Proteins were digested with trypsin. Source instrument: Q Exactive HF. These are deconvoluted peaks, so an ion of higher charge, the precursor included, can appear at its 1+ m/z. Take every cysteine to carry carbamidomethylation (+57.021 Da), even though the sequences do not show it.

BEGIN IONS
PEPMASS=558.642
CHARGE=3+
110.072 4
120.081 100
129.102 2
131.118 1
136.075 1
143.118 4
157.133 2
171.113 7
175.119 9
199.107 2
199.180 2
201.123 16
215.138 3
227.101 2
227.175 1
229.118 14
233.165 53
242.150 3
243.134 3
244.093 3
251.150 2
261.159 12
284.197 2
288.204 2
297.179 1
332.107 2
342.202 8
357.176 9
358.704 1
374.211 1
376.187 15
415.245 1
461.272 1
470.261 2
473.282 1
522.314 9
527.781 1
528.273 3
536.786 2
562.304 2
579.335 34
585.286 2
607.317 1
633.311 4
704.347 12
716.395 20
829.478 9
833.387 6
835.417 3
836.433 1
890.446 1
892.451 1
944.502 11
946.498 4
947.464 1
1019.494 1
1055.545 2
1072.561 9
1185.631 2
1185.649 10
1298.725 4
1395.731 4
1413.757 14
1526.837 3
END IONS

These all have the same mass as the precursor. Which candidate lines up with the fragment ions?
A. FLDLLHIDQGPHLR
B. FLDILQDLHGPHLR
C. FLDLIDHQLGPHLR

Answer: B
Matched ions (b and y): 12 for A, 17 for B and 12 for C.

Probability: 0.99
Peak labels: imm. H = 110.072 | imm. F = 120.081 | y1 = 175.119 | int(IL-CO) = 199.180 | int(LD-CO) = 201.123 | int(IL) = 227.175 | int(LD) = 229.118 | a2 = 233.165 | int(LQ) = 242.150 | int(QD) = 244.093 | int(LH) = 251.150 | b2 = 261.159 | y2 = 288.204 | int(LDI) = 342.202 | int(LQD) = 357.176 | y6++ = 358.704 | b3 = 376.187 | y7++ = 415.245 | int(DILQ) = 470.261 | y4 = 522.314 | y9-H2O++ = 527.781 | y9-NH3++ = 528.273 | y9++ = 536.786 | y5-NH3 = 562.304 | y5 = 579.335 | y6 = 716.395 | y7 = 829.478 | y8 = 944.502 | y9-NH3 = 1055.545 | y9 = 1072.561 | y10 = 1185.649 | y11 = 1298.725 | y12 = 1413.757 | y13 = 1526.837